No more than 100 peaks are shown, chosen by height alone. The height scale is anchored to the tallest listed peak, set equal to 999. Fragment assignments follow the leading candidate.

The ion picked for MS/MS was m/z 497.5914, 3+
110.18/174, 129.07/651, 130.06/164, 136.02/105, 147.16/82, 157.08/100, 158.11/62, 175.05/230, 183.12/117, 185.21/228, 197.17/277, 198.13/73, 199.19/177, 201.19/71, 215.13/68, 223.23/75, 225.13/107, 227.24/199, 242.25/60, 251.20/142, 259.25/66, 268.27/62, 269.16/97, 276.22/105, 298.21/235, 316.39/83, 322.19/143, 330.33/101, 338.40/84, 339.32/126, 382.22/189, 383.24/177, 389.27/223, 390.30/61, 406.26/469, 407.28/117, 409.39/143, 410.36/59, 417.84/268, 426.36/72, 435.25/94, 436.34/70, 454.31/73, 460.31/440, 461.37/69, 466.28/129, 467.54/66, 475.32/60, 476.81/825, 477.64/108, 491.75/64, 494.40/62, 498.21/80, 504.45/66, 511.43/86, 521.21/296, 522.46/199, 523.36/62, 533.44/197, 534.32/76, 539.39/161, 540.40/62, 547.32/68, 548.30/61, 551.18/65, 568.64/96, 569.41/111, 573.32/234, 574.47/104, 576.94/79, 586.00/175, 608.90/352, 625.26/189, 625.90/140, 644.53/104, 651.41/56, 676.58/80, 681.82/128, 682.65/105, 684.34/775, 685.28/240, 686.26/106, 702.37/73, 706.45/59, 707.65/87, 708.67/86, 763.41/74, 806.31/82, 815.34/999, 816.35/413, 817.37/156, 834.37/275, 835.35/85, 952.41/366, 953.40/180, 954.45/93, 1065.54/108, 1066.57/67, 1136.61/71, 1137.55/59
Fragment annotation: immonium H (110.18), immonium Y (136.02), y1-H2O (157.08), y1 (175.05), b2 (242.25), y3 (406.26), y3 iso1 (407.28), b4 (426.36), y7++ (476.81), a5 (511.43), y4 (521.21), y8++ (533.44), b5 (539.39), b5 iso1 (540.40), y10++ (625.26), b6 (676.58), y11++ (681.82), y5 (684.34), y5 iso1 (685.28), y6 (815.34), y6 iso1 (816.35), y7 (952.41), y7 iso1 (953.40), y8 (1065.54), y8 iso1 (1066.57), y9 (1136.61), y9 iso1 (1137.55)
Peptide call: KLLALHMYDC[+57.0215]AR, 0.99
Modified residues: carbamidomethylation on C10; Molecular formula: C65H107N19O17S2; Calculated monoisotopic mass: 1489.7534 Da; Mass error: -0.7 ppm; Matched intensity: 41%; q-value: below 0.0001; Species: Escherichia coli; Neutral mass: 1489.752 Da; Residues the ladder does not order: C10-A11

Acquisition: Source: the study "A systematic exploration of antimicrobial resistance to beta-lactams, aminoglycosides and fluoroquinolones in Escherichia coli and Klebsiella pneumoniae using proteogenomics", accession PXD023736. This one is from Escherichia coli. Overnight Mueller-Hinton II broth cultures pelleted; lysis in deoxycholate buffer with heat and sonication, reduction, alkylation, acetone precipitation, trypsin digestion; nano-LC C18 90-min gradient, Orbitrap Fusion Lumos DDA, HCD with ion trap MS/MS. The sample: material: cell pellet; medium: Mueller-Hinton II broth; time: overnight culture. Protein digestion was performed with trypsin. Data were collected with HCD fragmentation on Orbitrap Fusion Lumos. MS2 resolution: low (0.5 m/z tolerance).